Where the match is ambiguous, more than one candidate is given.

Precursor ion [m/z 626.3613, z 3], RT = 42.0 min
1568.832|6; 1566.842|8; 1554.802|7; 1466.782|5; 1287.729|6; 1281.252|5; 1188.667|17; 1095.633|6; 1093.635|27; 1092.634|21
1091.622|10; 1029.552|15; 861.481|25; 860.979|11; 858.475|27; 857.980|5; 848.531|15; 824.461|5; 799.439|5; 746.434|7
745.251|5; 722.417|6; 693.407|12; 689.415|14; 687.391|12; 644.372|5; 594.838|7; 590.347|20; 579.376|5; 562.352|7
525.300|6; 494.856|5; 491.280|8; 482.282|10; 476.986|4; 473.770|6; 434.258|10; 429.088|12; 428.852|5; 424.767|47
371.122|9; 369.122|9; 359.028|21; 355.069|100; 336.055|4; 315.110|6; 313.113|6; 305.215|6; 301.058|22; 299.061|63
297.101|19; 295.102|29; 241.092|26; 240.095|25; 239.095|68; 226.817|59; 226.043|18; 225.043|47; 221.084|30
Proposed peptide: [TMTpro]-EGVVGPAN[Deamidated]GSK[TMTpro]PR (99%)
Modified residues: a TMTpro tag on the N-terminus, deamidation on N8 and a TMTpro tag on K11
Chemical formula: C69[13C]14H139N19[15N]4O25
Calculated mass: 1876.0664 Da
Precursor mass error: -2.3 ppm
Bonds covered: 7 of 12
Protein match: Cell division protein FtsK (ftsK, Q6MRN4)
Residues: 775-787
Organism: Bdellovibrio bacteriovorus
Measured neutral mass: 1876.062 Da
Order not shown by the fragments: P6-A7, G9-R13
Labelled peaks: 305.215 cleaved tag, 424.767 y5++, 434.258 b1, 473.770 y6-NH3++, 482.282 y6++, 491.280 b2, 562.352 a3, 590.347 b3, 594.838 y9++, 644.372 y10++, 689.415 b4, 722.417 y12++, 746.434 b5, 848.531 y5, 1029.552 b8, 1188.667 y9, 1287.729 y10

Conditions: The digestion used trypsin. Mass spectrometer used: Orbitrap Fusion Lumos.